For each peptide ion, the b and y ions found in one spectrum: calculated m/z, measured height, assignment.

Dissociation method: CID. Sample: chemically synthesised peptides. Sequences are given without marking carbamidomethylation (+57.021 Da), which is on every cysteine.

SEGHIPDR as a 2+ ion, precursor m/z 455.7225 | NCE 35
175.12 ... 0.24 y1+
206.08 ... 0.01 b4++
217.08 ... 0.07 b2+
274.10 ... 0.01 b3+
290.15 ... 0.02 y2+
311.15 ... 0.01 b6++
319.17 ... 0.20 y5++
347.69 ... 0.74 y6++
387.20 ... 1.00 y3+
411.16 ... 0.33 b4+
412.21 ... 0.21 y7++
500.28 ... 0.44 y4+
524.25 ... 0.62 b5+
621.30 ... 0.02 b6+
637.34 ... 0.05 y5+
694.36 ... 0.18 y6+
736.33 ... 0.24 b7+
823.41 ... 0.01 y7+

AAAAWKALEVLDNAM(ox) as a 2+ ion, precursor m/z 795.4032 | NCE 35
237.09 ... 0.08 y2+
285.16 ... 0.05 b4+
351.13 ... 0.06 y3+
392.23 ... 0.03 b8++
466.16 ... 0.49 y4+
471.24 ... 0.10 b5+
506.28 ... 0.04 b10++
560.29 ... 0.06 y10++
579.24 ... 0.69 y5+
599.33 ... 0.15 b6+
620.34 ... 0.08 b12++
653.33 ... 0.12 y11++
670.37 ... 0.11 b7+
677.36 ... 0.18 b13++
678.31 ... 0.59 y6+
712.88 ... 0.57 b14++
724.37 ... 0.49 y13++
759.88 ... 0.20 y14++
783.45 ... 0.46 b8+
807.36 ... 0.20 y7+
912.49 ... 0.53 b9+
920.44 ... 0.10 y8+
991.48 ... 0.16 y9+
1011.56 ... 0.89 b10+
1119.57 ... 0.08 y10+
1124.65 ... 1.00 b11+
1239.67 ... 0.20 b12+
1305.65 ... 0.05 y11+
1353.72 ... 0.09 b13+
1376.69 ... 0.01 y12+
1424.75 ... 0.26 b14+
1447.72 ... 0.01 y13+

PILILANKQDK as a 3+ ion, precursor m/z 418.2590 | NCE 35
147.11 ... 0.02 y1+
211.14 ... 0.13 b2+
259.65 ... 0.01 y4++
262.14 ... 0.01 y2+
316.67 ... 0.03 y5++
324.23 ... 0.06 b3+
352.19 ... 0.03 y6++
390.20 ... 0.03 y3+
408.73 ... 0.17 y7++
432.29 ... 0.01 b8++
437.31 ... 0.07 b4+
465.27 ... 0.15 y8++
496.32 ... 0.01 b9++
518.29 ... 0.03 y4+
521.82 ... 1.00 y9++
550.40 ... 0.07 b5+
553.83 ... 0.09 b10++
578.36 ... 0.43 y10++
621.43 ... 0.02 b6+
632.34 ... 0.06 y5+
703.37 ... 0.07 y6+
735.48 ... 0.01 b7+
816.46 ... 0.07 y7+
863.57 ... 0.01 b8+
929.54 ... 0.01 y8+
991.63 ... 0.01 b9+
1042.63 ... 0.01 y9+

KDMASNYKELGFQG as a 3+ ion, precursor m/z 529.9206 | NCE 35
188.09 ... 0.01 b3++
204.10 ... 0.03 y2+
244.13 ... 0.01 b2+
267.12 ... 0.01 b5++
324.14 ... 0.01 b6++
351.17 ... 0.02 y3+
375.17 ... 0.01 b3+
389.71 ... 0.01 y7++
405.68 ... 0.03 b7++
408.19 ... 0.06 y4+
446.21 ... 0.02 b4+
469.72 ... 0.03 b8++
471.24 ... 0.02 y8++
521.27 ... 0.05 y5+
528.26 ... 0.01 y9++
533.24 ... 0.01 b5+
534.24 ... 0.02 b9++
590.79 ... 0.28 b10++
607.30 ... 0.01 y11++
619.30 ... 0.26 b11++
647.28 ... 0.03 b6+
650.31 ... 0.12 y6+
672.82 ... 0.01 y12++
692.83 ... 1.00 b12++
730.33 ... 0.03 y13++
756.86 ... 0.12 b13++
778.41 ... 0.02 y7+
810.35 ... 0.03 b7+
938.44 ... 0.01 b8+
941.47 ... 0.01 y8+
1055.52 ... 0.01 y9+
1067.48 ... 0.01 b9+
1142.55 ... 0.01 y10+

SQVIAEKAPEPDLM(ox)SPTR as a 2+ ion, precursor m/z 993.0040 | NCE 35
315.17 ... 0.05 b3+
373.22 ... 0.02 y3+
428.25 ... 0.03 b4+
460.25 ... 0.02 y4+
462.76 ... 0.01 b9++
499.29 ... 0.05 b5+
527.28 ... 0.01 b10++
531.25 ... 0.01 y9++
607.29 ... 0.02 y5+
615.30 ... 0.01 y11++
628.33 ... 0.13 b6+
633.32 ... 0.01 b12++
679.34 ... 0.02 y12++
689.86 ... 0.01 b13++
720.37 ... 0.18 y6+
743.86 ... 0.01 y13++
756.43 ... 0.07 b7+
763.38 ... 0.01 b14++
779.38 ... 0.04 y14++
827.46 ... 0.57 b8+
835.40 ... 0.02 y7+
835.92 ... 0.02 y15++
855.42 ... 0.01 b16++
885.46 ... 0.06 y16++
924.51 ... 0.01 b9+
932.45 ... 0.20 y8+
949.49 ... 0.04 y17++
1053.56 ... 0.11 b10+
1061.49 ... 0.02 y9+
1150.61 ... 0.01 b11+
1158.55 ... 1.00 y10+
1229.58 ... 0.49 y11+
1265.64 ... 0.12 b12+
1357.68 ... 0.14 y12+
1378.72 ... 0.01 b13+
1486.72 ... 0.07 y13+
1525.76 ... 0.01 b14+
1557.76 ... 0.06 y14+
1612.79 ... 0.01 b15+
1670.84 ... 0.01 y15+
1709.84 ... 0.01 b16+
1769.91 ... 0.01 y16+
1810.89 ... 0.01 b17+

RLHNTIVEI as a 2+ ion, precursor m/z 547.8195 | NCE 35
261.14 ... 0.04 y2+
261.15 ... 0.04 b4++
270.19 ... 0.01 b2+
311.67 ... 0.04 b5++
360.21 ... 0.05 y3+
368.22 ... 0.11 b6++
407.25 ... 0.03 b3+
413.23 ... 0.01 y7++
417.75 ... 0.15 b7++
469.77 ... 0.01 y8++
473.30 ... 0.07 y4+
482.27 ... 1.00 b8++
521.29 ... 0.03 b4+
574.34 ... 0.01 y5+
622.34 ... 0.03 b5+
688.39 ... 0.02 y6+
735.43 ... 0.18 b6+
825.45 ... 0.01 y7+
834.49 ... 0.28 b7+
938.53 ... 0.01 y8+
963.54 ... 0.03 b8+

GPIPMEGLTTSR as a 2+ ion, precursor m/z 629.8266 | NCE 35
175.12 ... 0.01 y1+
262.15 ... 0.01 y2+
268.17 ... 0.09 b3+
363.20 ... 0.01 y3+
365.22 ... 0.01 b4+
382.20 ... 0.01 y7++
447.72 ... 0.01 y8++
464.25 ... 0.04 y4+
496.25 ... 0.95 y9++
496.26 ... 0.95 b5+
552.79 ... 0.11 y10++
577.33 ... 0.01 y5+
601.32 ... 0.03 y11++
625.30 ... 0.01 b6+
634.35 ... 0.02 y6+
682.32 ... 0.01 b7+
763.39 ... 0.06 y7+
795.41 ... 0.02 b8+
894.43 ... 0.03 y8+
896.45 ... 0.01 b9+
991.49 ... 1.00 y9+
997.50 ... 0.01 b10+
1084.53 ... 0.01 b11+
1104.57 ... 0.02 y10+

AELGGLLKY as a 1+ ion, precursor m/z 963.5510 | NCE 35
310.18 ... 0.08 y2+
314.17 ... 0.05 b3+
371.19 ... 0.01 b4+
423.26 ... 0.16 y3+
428.21 ... 0.11 b5+
536.34 ... 0.05 y4+
541.30 ... 0.66 b6+
593.37 ... 0.08 y5+
650.39 ... 0.20 y6+
654.38 ... 0.85 b7+
763.47 ... 1.00 y7+
782.48 ... 0.26 b8+
892.51 ... 0.02 y8+

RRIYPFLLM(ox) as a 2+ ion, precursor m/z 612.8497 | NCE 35
279.14 ... 0.05 y2+
295.18 ... 0.01 b4++
313.21 ... 0.03 b2+
343.71 ... 0.02 b5++
392.22 ... 0.02 y3+
417.24 ... 0.10 b6++
426.29 ... 0.03 b3+
473.78 ... 0.44 b7++
530.33 ... 1.00 b8++
534.80 ... 0.01 y8++
539.29 ... 0.26 y4+
589.36 ... 0.13 b4+
636.34 ... 0.07 y5+
686.41 ... 0.01 b5+
799.41 ... 0.04 y6+
833.48 ... 0.03 b6+
912.49 ... 0.01 y7+
946.56 ... 0.07 b7+
1059.65 ... 0.05 b8+
1068.59 ... 0.01 y8+

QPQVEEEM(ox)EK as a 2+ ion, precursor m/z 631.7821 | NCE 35
226.12 ... 0.01 b2+
276.16 ... 0.03 y2+
341.14 ... 0.01 y5++
354.18 ... 0.01 b3+
405.66 ... 0.01 y6++
423.19 ... 0.12 y3+
453.25 ... 0.01 b4+
455.20 ... 0.01 y7++
519.23 ... 0.25 y8++
552.23 ... 0.30 y4+
567.75 ... 0.03 y9++
582.29 ... 0.01 b5+
681.28 ... 0.63 y5+
711.33 ... 0.01 b6+
810.32 ... 1.00 y6+
840.37 ... 0.01 b7+
909.39 ... 0.22 y7+
987.41 ... 0.01 b8+
1037.45 ... 0.04 y8+
1116.45 ... 0.02 b9+
1134.50 ... 0.01 y9+

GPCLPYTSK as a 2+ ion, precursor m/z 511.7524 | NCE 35
147.11 ... 0.02 y1+
155.08 ... 0.02 b2+
234.14 ... 0.04 y2+
298.16 ... 0.01 y5++
315.11 ... 0.33 b3+
335.19 ... 0.06 y3+
354.70 ... 0.01 y6++
428.20 ... 0.37 b4+
434.72 ... 0.11 y7++
483.24 ... 0.14 y8++
498.26 ... 0.04 y4+
525.25 ... 0.01 b5+
595.31 ... 1.00 y5+
688.31 ... 0.04 b6+
708.39 ... 0.53 y6+
789.36 ... 0.04 b7+
868.42 ... 0.27 y7+
876.39 ... 0.03 b8+

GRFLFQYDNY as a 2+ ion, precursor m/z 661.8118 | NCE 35
214.13 ... 0.03 b2+
296.12 ... 0.21 y2+
311.18 ... 0.01 b5++
361.20 ... 0.03 b3+
375.21 ... 0.01 b6++
411.15 ... 0.16 y3+
456.74 ... 0.03 b7++
474.28 ... 0.49 b4+
514.25 ... 0.11 b8++
571.27 ... 0.81 b9++
574.21 ... 0.67 y4+
621.35 ... 0.64 b5+
633.30 ... 0.06 y9++
702.27 ... 0.38 y5+
749.41 ... 1.00 b6+
849.34 ... 0.35 y6+
912.47 ... 0.54 b7+
962.43 ... 0.02 y7+
1027.50 ... 0.42 b8+
1109.49 ... 0.10 y8+
1141.54 ... 0.19 b9+
1265.59 ... 0.01 y9+